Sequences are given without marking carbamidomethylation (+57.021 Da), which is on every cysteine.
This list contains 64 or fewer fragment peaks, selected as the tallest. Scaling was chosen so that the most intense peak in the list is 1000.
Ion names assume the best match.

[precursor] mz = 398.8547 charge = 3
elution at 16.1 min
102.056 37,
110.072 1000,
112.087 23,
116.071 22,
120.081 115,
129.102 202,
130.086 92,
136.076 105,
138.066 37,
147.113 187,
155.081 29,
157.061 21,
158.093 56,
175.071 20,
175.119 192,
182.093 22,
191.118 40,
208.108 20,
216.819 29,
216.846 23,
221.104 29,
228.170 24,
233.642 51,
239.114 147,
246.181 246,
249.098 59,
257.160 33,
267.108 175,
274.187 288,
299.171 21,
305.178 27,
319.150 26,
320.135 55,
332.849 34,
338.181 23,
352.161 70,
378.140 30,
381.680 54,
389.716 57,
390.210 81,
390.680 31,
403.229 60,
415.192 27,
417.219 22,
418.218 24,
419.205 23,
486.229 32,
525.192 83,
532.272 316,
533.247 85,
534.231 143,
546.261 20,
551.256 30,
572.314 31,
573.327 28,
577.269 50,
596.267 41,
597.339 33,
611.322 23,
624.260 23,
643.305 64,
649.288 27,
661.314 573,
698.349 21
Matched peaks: y1 at 175.12; imm Y at 136.08; y1-NH3 at 158.09; y6-H2O++ at 381.68; imm E at 102.06; b4 at 486.23; y6++ at 390.68; b5 at 649.29; b3 at 415.19; imm R-NH3 at 112.09; y3 at 417.22; y4 at 546.26
Sequence: REEAYENQR, 0.90
Mass error: -0.2 ppm; Bond coverage: 5 of 8; Taxon: Homo sapiens; Measured neutral mass: 1193.542 Da; Residues the ladder does not order: R1-E3, N7-Q8

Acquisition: The sample material stems from Homo sapiens. Non-targeted proteomics of post-mortem brain tissue from Parkinson's disease patients with a GBA1 mutation, idiopathic Parkinson's disease patients and matched controls. The study asks how protein levels and pathways differ between these groups across five brain regions. Recorded for this sample: material: brain tissue; clinical group: idiopathic Parkinson's disease. Digestion enzyme: trypsin. Fragmentation was carried out by HCD, with Q Exactive HF as the instrument.